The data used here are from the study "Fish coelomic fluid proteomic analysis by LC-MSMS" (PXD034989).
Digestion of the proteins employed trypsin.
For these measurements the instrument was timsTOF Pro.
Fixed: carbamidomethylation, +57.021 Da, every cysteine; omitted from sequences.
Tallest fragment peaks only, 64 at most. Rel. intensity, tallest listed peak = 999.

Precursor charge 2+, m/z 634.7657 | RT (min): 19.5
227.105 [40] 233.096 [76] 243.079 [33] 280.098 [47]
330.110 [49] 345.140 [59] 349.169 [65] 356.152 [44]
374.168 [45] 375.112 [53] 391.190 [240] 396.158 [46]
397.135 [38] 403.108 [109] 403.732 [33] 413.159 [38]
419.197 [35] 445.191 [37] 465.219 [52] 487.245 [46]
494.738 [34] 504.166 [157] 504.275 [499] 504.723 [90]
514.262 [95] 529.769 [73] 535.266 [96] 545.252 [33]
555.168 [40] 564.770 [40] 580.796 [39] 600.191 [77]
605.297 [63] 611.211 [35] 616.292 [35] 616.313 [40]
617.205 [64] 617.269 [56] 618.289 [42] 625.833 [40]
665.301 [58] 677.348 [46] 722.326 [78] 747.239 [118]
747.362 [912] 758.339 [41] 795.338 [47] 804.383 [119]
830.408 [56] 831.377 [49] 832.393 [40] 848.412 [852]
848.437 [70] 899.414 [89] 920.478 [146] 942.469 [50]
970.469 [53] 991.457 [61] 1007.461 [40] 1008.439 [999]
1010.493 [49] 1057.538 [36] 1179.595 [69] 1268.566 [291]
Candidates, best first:
- EMCTNEISER (99%)
Modifications: only the fixed ones
Chemical formula: C48H81N15O21S2
Calculated monoisotopic mass: 1267.5173 Da
Precursor mass error: -0.3 ppm
Matched intensity: 59%
Source protein: Ribonuclease A-domain domain-containing protein (A0A8C2FFJ7)
Protein positions: 23-32
Neutral mass: 1267.517 Da
Residues whose order the peaks leave open: E1-M2, N5-E6, S8-R10
Assigned peaks: a2 = 233.096, b2-H2O = 243.079, int TNE = 345.140, y3-NH3 = 374.168, y3 = 391.190, b3-H2O = 403.108, y4-NH3 = 487.245, y4 = 504.275, y8 2+ = 504.723, y5-NH3 = 616.292, b6-H2O = 747.239, y6 = 747.362, y7-H2O = 830.408, y7-NH3 = 831.377, y7 = 848.412, y8 = 1008.439